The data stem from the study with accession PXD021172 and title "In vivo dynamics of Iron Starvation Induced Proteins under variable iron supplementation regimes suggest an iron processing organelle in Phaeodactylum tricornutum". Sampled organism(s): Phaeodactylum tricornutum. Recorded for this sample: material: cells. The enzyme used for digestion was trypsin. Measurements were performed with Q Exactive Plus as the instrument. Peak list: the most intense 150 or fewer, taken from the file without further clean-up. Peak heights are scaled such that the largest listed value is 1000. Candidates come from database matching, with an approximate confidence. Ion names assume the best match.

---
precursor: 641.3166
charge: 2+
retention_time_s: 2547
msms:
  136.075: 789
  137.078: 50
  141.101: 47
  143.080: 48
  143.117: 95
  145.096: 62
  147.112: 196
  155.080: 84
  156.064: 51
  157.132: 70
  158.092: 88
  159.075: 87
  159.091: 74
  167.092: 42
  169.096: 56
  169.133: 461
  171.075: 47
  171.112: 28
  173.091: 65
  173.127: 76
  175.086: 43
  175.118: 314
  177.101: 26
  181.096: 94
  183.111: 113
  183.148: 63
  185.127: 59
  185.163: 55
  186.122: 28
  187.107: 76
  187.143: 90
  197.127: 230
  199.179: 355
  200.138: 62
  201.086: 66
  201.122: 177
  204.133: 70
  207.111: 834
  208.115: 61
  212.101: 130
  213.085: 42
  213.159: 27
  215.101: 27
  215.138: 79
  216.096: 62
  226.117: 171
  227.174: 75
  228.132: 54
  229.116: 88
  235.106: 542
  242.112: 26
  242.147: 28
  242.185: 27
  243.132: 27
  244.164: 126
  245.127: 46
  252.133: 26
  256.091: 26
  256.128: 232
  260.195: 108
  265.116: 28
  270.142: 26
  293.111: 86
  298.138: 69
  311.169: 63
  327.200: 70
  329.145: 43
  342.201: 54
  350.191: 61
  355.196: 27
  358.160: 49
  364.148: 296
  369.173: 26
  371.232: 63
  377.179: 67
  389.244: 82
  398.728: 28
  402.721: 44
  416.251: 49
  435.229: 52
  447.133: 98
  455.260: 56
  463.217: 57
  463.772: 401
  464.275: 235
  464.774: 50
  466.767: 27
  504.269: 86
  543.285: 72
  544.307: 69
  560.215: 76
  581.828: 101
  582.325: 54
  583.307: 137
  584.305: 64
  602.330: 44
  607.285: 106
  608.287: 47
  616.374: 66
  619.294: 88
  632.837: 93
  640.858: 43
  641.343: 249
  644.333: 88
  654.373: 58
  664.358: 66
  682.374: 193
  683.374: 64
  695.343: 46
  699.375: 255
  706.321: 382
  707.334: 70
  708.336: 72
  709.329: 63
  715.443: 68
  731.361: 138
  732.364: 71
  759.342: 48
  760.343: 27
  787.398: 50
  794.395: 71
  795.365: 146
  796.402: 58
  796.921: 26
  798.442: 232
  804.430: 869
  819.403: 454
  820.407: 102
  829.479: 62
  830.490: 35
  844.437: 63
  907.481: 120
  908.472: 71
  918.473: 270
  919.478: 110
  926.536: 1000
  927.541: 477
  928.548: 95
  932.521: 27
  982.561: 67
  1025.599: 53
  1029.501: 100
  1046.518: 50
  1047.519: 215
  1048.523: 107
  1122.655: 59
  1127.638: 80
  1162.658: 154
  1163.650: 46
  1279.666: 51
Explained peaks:
y1 +K: 147.112
y2 +L: 260.195
y4 +DE: 504.269
y5 +D: 619.294
y6 +S: 706.321
y7 +L: 819.403
y8 +V: 918.473
y9 +E: 1047.519
b2 +AY: 235.106
b3 +E: 364.148
b4 +V: 463.217
y2-H2O: 242.185
y9-H2O: 1029.501
a2: 207.111
internal-EVL: 342.201
internal-DEL: 358.160
internal-SDDE: 447.133
Imm-Y: 136.075
Imm-Y 13C: 137.078
a2 13C: 208.115
y7 13C: 820.407
y8 13C: 919.478
y9 13C: 1048.523
Best match: AYEVLSDDELK 99%
Modifications: none | Monoisotopic mass: 1280.6136 Da | Precursor mass error: +3.9 ppm | Intensity explained: 28% | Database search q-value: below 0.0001 | Protein: J domain-containing protein (PHATRDRAFT_18036, B7FRV0) | Location: 87-97 | Neutral mass: 1280.619 Da